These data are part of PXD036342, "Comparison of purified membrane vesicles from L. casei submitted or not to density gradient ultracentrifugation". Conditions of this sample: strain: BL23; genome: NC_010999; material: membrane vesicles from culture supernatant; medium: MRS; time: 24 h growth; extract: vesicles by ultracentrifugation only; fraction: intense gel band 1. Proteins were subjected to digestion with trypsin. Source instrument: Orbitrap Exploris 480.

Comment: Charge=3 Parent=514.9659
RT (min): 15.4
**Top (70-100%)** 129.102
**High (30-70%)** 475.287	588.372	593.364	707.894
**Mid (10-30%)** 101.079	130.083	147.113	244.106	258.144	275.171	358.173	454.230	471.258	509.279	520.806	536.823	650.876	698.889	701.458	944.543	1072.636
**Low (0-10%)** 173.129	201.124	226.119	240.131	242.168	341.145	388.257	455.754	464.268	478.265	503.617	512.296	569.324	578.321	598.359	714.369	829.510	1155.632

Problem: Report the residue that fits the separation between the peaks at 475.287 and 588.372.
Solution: The difference is 113.085, which corresponds to leucine or isoleucine (L/I), residue mass 113.084.

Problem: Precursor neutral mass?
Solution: Subtract 1.00728 from the m/z and multiply the result by 3: 1541.876 Da.

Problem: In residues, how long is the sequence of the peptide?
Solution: Residues: 13.

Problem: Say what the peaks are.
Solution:
- 129.102: y1-18
- 147.113: y1
- 173.129: internal IS-28
- 201.124: internal IS
- 226.119: b2-17
- 258.144: y2-17
- 275.171: y2
- 341.145: b3-17
- 358.173: b3
- 388.257: y3
- 454.230: b4-17
- 464.268: y8-17^2
- 471.258: b4
- 475.287: y4
- 478.265: b8^2
- 536.823: y9^2
- 569.324: b10-18^2
- 578.321: b10^2
- 588.372: y5
- 593.364: y10^2
- 650.876: y11^2
- 698.889: b12^2
- 701.458: y6
- 707.894: y12^2
- 714.369: b6
- 829.510: y7
- 944.543: y8
- 1072.636: y9
- 1155.632: b10

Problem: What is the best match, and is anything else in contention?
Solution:
* KNN(+0.98)LKDQLISLQK 95%
* KN(+0.98)NLKDQLISLQK 5%
The doubt is over which residue is modified.

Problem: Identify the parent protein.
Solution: Cell wall hydrolase P40 (BGL52_00090, A0AAN1EXK5), residues 101 to 113 (other genes whose proteins hold it: 1).